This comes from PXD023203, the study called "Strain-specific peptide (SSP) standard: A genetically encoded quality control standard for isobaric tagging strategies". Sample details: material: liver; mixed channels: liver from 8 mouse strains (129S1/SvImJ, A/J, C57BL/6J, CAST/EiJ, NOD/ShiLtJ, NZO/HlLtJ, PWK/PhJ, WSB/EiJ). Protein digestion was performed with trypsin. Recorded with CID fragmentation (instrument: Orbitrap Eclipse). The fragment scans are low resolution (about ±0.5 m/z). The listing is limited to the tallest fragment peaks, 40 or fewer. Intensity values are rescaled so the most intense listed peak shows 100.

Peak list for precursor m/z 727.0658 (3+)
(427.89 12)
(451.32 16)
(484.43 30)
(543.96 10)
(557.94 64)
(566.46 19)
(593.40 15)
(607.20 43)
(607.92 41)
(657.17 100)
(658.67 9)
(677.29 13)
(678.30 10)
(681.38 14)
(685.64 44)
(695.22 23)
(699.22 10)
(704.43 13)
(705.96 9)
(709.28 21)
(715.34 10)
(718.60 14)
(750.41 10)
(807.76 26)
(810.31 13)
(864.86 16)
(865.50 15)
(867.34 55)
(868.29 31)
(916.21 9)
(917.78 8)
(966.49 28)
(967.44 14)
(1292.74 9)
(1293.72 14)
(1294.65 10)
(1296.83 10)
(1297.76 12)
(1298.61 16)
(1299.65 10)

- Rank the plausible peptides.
  1. [TMTpro]-AHGHFLFVVGEDDK[TMTpro] 99%

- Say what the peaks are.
  427.89 = b5^2, 451.32 = y1, 484.43 = b6^2, 557.94 = b7^2, 566.46 = y2, 607.20 = y8^2 or b8^2, 657.17 = b9^2, 681.38 = y3, 685.64 = b10^2, 807.76 = b12^2, 810.31 = y4, 864.86 = b13^2, 867.34 = y5, 868.29 = y5 M+1, 966.49 = y6